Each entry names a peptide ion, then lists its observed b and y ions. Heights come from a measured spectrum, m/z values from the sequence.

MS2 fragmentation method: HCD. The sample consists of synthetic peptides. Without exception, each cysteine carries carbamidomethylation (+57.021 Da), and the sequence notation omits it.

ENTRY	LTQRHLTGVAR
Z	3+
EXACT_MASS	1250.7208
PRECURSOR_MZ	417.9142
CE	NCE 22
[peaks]
1) (175.119, 4.7) (y1)
2) (215.139, 17.2) (b2)
3) (246.156, 3.1) (y2)
4) (250.153, 1.6) (b4²⁺)
5) (252.150, 3.1) (y5²⁺)
6) (308.692, 10.9) (y6²⁺)
7) (318.682, 35.9) (b5²⁺)
8) (345.224, 3.1) (y3)
9) (375.224, 56.2) (b6²⁺)
10) (377.222, 3.1) (y7²⁺)
11) (402.246, 45.3) (y4)
12) (425.748, 26.6) (b7²⁺)
13) (454.259, 4.7) (b8²⁺)
14) (455.272, 9.4) (y8²⁺)
15) (499.299, 1.6) (b4)
16) (503.294, 100.0) (y5)
17) (503.793, 6.2) (b9²⁺)
18) (519.302, 93.8) (y9²⁺)
19) (539.312, 3.1) (b10²⁺)
20) (569.826, 96.9) (y10²⁺)
21) (616.378, 15.6) (y6)
22) (636.358, 48.4) (b5)

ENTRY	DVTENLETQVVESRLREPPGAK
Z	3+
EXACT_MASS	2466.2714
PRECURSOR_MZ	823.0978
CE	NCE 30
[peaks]
1) (147.113, 8.0) (y1)
2) (215.103, 44.0) (b2)
3) (316.150, 21.0) (b3)
4) (445.193, 5.0) (b4)
5) (469.277, 16.0) (y5)
6) (555.823, 6.0) (y10²⁺)
7) (559.236, 4.0) (b5)
8) (598.320, 2.0) (y6)
9) (620.344, 5.0) (y11²⁺)
10) (669.878, 8.0) (y12²⁺)
11) (672.320, 6.0) (b6)
12) (719.412, 9.0) (y13²⁺)
13) (783.442, 9.0) (y14²⁺)
14) (833.965, 48.0) (y15²⁺)
15) (898.487, 92.0) (y16²⁺)
16) (955.029, 47.0) (y17²⁺)
17) (1012.050, 100.0) (y18²⁺)
18) (1076.572, 50.0) (y19²⁺)
19) (1127.095, 86.0) (y20²⁺)

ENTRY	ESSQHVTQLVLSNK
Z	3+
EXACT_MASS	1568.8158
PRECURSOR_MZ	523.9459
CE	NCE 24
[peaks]
1) (147.113, 2.0) (y1)
2) (217.082, 3.0) (b2)
3) (231.140, 4.0) (y4²⁺)
4) (261.156, 5.0) (y2)
5) (280.674, 13.0) (y5²⁺)
6) (337.216, 5.0) (y6²⁺)
7) (348.188, 26.0) (y3)
8) (401.245, 3.0) (y7²⁺)
9) (449.207, 7.0) (b8²⁺)
10) (451.769, 3.0) (y8²⁺)
11) (461.272, 100.0) (y4)
12) (505.749, 8.0) (b9²⁺)
13) (555.283, 3.0) (b10²⁺)
14) (560.340, 66.0) (y5)
15) (569.833, 5.0) (y10²⁺)
16) (633.862, 1.0) (y11²⁺)
17) (668.300, 1.0) (b6)
18) (673.424, 30.0) (y6)
19) (677.378, 14.0) (y12²⁺)
20) (720.894, 7.0) (y13²⁺)
21) (769.348, 2.0) (b7)
22) (801.483, 5.0) (y7)
23) (897.406, 4.0) (b8)
24) (902.531, 3.0) (y8)
25) (1010.490, 3.0) (b9)

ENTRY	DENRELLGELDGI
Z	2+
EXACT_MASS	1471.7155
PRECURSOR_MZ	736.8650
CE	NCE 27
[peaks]
1) (132.102, 14.0) (y1)
2) (189.123, 31.0) (y2)
3) (245.077, 5.0) (b2)
4) (304.150, 25.0) (y3)
5) (359.120, 3.0) (b3)
6) (417.234, 23.0) (y4)
7) (435.719, 2.0) (b7²⁺)
8) (464.230, 5.0) (b8²⁺)
9) (515.221, 5.0) (b4)
10) (528.751, 21.0) (b9²⁺)
11) (546.277, 3.0) (y5)
12) (585.293, 19.0) (b10²⁺)
13) (603.298, 18.0) (y6)
14) (642.807, 6.0) (b11²⁺)
15) (644.263, 7.0) (b5)
16) (671.318, 7.0) (b12²⁺)
17) (716.383, 15.0) (y7)
18) (757.348, 39.0) (b6)
19) (829.467, 3.0) (y8)
20) (870.432, 100.0) (b7)
21) (927.453, 20.0) (b8)
22) (1056.496, 80.0) (b9)
23) (1169.580, 40.0) (b10)
24) (1284.607, 17.0) (b11)
25) (1341.628, 10.0) (b12)

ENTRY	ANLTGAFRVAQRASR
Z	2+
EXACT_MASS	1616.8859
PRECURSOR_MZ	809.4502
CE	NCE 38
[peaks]
1) (175.119, 41.3) (y1)
2) (186.087, 100.0) (b2)
3) (262.151, 7.6) (y2)
4) (299.171, 27.2) (b3)
5) (333.188, 13.0) (y3)
6) (400.219, 7.6) (b4)
7) (457.241, 4.3) (b5)
8) (528.278, 5.4) (b6)
9) (643.360, 27.2) (b12²⁺)
10) (678.878, 7.6) (b13²⁺)
11) (688.385, 8.7) (y6)
12) (722.394, 30.4) (b14²⁺)
13) (831.447, 8.7) (b8)
14) (1001.553, 5.4) (b10)
15) (1129.611, 13.0) (b11)

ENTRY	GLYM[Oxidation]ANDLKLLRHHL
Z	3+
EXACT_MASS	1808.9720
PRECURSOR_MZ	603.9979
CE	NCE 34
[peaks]
1) (132.102, 1.0) (y1)
2) (136.078, 100.0) (imm(Y))
3) (171.113, 14.0) (b2)
4) (269.161, 24.0) (y2)
5) (334.176, 12.0) (b3)
6) (338.206, 2.0) (y5²⁺)
7) (394.748, 2.0) (y6²⁺)
8) (406.220, 8.0) (y3)
9) (458.796, 7.0) (y7²⁺)
10) (481.212, 2.0) (b4)
11) (515.338, 18.0) (y8²⁺)
12) (562.321, 13.0) (y4)
13) (572.851, 5.0) (y9²⁺)
14) (629.873, 14.0) (y10²⁺)
15) (665.391, 45.0) (y11²⁺)
16) (675.405, 19.0) (y5)
17) (738.909, 31.0) (y12²⁺)
18) (820.440, 20.0) (y13²⁺)
19) (916.584, 11.0) (y7)
20) (1029.668, 7.0) (y8)
21) (1144.695, 3.0) (y9)
22) (1258.738, 2.0) (y10)
23) (1329.775, 3.0) (y11)

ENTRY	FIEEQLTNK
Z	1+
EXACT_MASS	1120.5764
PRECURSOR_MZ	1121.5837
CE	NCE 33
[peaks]
1) (147.113, 6.0) (y1)
2) (261.160, 100.0) (b2)
3) (362.203, 61.0) (y3)
4) (390.202, 53.0) (b3)
5) (475.287, 64.0) (y4)
6) (519.245, 51.0) (b4)
7) (603.346, 33.0) (y5)
8) (647.304, 67.0) (b5)
9) (732.389, 45.0) (y6)
10) (760.388, 38.0) (b6)
11) (861.431, 36.0) (y7)
12) (974.515, 7.0) (y8)

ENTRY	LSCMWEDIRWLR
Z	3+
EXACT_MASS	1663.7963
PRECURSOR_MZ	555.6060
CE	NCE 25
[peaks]
1) (175.119, 1.0) (y1)
2) (201.123, 16.0) (b2)
3) (361.154, 5.0) (b3)
4) (372.237, 30.0) (y5²⁺)
5) (429.751, 2.0) (y6²⁺)
6) (492.194, 2.0) (b4)
7) (494.272, 7.0) (y7²⁺)
8) (587.312, 34.0) (y8²⁺)
9) (652.832, 41.0) (y9²⁺)
10) (732.847, 100.0) (y10²⁺)
11) (743.468, 1.0) (y5)
12) (776.363, 96.0) (y11²⁺)
13) (922.343, 2.0) (b7)

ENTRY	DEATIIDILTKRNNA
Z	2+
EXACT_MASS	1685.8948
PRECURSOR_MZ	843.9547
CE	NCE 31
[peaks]
1) (245.077, 54.8) (b2)
2) (316.114, 45.2) (b3)
3) (417.162, 83.9) (b4)
4) (465.280, 6.5) (y8²⁺)
5) (474.242, 22.6) (y4)
6) (522.793, 6.5) (y9²⁺)
7) (530.246, 29.0) (b5)
8) (579.336, 25.8) (y10²⁺)
9) (602.337, 19.4) (y5)
10) (635.878, 22.6) (y11²⁺)
11) (643.330, 12.9) (b6)
12) (685.388, 6.5) (b12²⁺)
13) (686.401, 35.5) (y12²⁺)
14) (703.385, 48.4) (y6)
15) (721.920, 38.7) (y13²⁺)
16) (742.409, 3.2) (b13²⁺)
17) (758.357, 16.1) (b7)
18) (786.441, 22.6) (y14²⁺)
19) (799.431, 12.9) (b14²⁺)
20) (816.469, 61.3) (y7)
21) (871.441, 6.5) (b8)
22) (929.553, 58.1) (y8)
23) (1044.580, 100.0) (y9)
24) (1157.664, 100.0) (y10)
25) (1270.748, 29.0) (y11)
26) (1371.795, 9.7) (y12)
27) (1442.833, 3.2) (y13)

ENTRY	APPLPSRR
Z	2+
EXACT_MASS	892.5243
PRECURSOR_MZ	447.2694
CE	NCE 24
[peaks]
1) (169.097, 40.0) (b2)
2) (175.119, 21.0) (y1)
3) (258.156, 2.0) (y4²⁺)
4) (266.150, 17.0) (b3)
5) (363.224, 40.0) (y6²⁺)
6) (379.234, 19.0) (b4)
7) (411.751, 100.0) (y7²⁺)
8) (515.305, 55.0) (y4)
9) (628.389, 12.0) (y5)
10) (719.420, 15.0) (b7)
11) (725.442, 95.0) (y6)

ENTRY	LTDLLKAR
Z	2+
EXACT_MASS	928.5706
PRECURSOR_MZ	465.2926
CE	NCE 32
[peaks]
1) (175.119, 47.0) (y1)
2) (215.139, 17.0) (b2)
3) (246.156, 13.0) (y2)
4) (300.713, 14.0) (y5²⁺)
5) (330.166, 27.0) (b3)
6) (358.227, 16.0) (y6²⁺)
7) (374.251, 34.0) (y3)
8) (408.751, 44.0) (y7²⁺)
9) (443.250, 7.0) (b4)
10) (487.335, 53.0) (y4)
11) (556.334, 4.0) (b5)
12) (600.419, 49.0) (y5)
13) (715.446, 100.0) (y6)
14) (816.494, 53.0) (y7)

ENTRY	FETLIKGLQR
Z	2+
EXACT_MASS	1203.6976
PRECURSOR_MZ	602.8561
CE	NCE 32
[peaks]
1) (175.119, 29.0) (y1)
2) (277.118, 51.0) (b2)
3) (301.193, 8.0) (y5²⁺)
4) (303.178, 5.0) (y2)
5) (357.735, 8.0) (y6²⁺)
6) (378.166, 45.0) (b3)
7) (414.277, 9.0) (y7²⁺)
8) (416.262, 6.0) (y3)
9) (464.801, 49.0) (y8²⁺)
10) (473.283, 69.0) (y4)
11) (491.250, 12.0) (b4)
12) (529.322, 11.0) (y9²⁺)
13) (601.378, 100.0) (y5)
14) (714.462, 82.0) (y6)
15) (827.546, 30.0) (y7)
16) (928.594, 59.0) (y8)
17) (1057.636, 6.0) (y9)

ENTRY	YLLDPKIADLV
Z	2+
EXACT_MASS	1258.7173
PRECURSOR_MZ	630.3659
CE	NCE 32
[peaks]
1) (118.086, 19.0) (y1)
2) (231.170, 11.0) (y2)
3) (277.155, 73.0) (b2)
4) (378.237, 4.0) (y7²⁺)
5) (390.239, 5.0) (b3)
6) (505.266, 10.0) (b4)
7) (515.284, 3.0) (b9²⁺)
8) (530.318, 2.0) (y5)
9) (658.413, 4.0) (y6)
10) (730.413, 3.0) (b6)
11) (755.466, 100.0) (y7)
12) (843.497, 6.0) (b7)
13) (870.493, 11.0) (y8)
14) (914.535, 6.0) (b8)
15) (983.577, 22.0) (y9)
16) (1029.562, 41.0) (b9)
17) (1096.661, 3.0) (y10)
18) (1142.646, 7.0) (b10)